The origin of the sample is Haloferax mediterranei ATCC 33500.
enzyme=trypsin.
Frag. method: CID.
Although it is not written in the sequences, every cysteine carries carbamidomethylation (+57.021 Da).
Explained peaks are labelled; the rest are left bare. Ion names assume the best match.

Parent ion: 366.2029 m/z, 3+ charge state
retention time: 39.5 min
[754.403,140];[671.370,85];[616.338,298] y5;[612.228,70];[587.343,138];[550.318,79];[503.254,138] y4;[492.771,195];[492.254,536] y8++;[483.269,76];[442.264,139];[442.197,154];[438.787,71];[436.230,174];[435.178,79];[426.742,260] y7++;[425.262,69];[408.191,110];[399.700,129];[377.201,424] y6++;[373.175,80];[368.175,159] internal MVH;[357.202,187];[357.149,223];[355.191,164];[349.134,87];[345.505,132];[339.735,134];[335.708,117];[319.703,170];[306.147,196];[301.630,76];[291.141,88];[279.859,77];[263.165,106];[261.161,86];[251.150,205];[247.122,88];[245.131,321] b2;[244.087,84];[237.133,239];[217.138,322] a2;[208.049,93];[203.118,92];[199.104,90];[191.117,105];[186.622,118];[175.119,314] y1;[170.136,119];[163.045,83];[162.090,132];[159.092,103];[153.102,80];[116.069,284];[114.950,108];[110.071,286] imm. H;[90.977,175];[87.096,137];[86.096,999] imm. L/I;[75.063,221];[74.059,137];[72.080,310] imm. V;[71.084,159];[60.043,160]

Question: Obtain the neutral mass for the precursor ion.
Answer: 1095.587 Da, calculated as (m/z − 1.00728) × 3.

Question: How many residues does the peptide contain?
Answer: It has 9 residues.

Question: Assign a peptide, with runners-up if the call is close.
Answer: LMVHLEAQR
Confidence: 99%

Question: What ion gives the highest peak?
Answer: Assignment for m/z 86.096: imm. L/I, i.e. the immonium ion of leucine or isoleucine.

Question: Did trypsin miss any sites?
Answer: The peptide contains none.